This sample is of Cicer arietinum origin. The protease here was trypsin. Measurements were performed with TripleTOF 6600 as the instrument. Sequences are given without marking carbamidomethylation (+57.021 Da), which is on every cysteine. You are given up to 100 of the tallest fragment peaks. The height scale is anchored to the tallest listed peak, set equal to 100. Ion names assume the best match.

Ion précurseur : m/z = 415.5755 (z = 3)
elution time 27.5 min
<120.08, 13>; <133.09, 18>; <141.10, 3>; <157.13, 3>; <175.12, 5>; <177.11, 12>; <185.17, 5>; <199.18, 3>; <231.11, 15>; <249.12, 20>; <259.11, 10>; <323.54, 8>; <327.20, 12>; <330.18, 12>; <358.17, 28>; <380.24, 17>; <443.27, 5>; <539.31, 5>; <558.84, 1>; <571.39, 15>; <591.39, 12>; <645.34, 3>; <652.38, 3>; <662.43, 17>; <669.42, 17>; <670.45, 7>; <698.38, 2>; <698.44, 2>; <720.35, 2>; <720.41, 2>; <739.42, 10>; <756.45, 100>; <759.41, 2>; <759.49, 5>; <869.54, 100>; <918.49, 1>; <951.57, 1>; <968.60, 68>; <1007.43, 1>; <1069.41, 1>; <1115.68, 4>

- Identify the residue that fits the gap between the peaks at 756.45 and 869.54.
  The step is 113.09; leucine or isoleucine (L/I) has residue mass 113.08 and matches it.

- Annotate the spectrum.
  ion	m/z
y(1) +R	175.12
y(5)	669.42
y(6) +S	756.45
y(7) +L	869.54
y(8) +V	968.60
y(8)³⁺	323.54
y(9) +F	1115.68
y(4)-NH3	539.31
y(6)-NH3	739.42
y(8)-NH3	951.57
b(2)-H2O	259.11
b(3)-H2O	358.17
a(2)	249.12
F immonium	120.08

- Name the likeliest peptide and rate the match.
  {"EFVLSLQRPR": "very high"}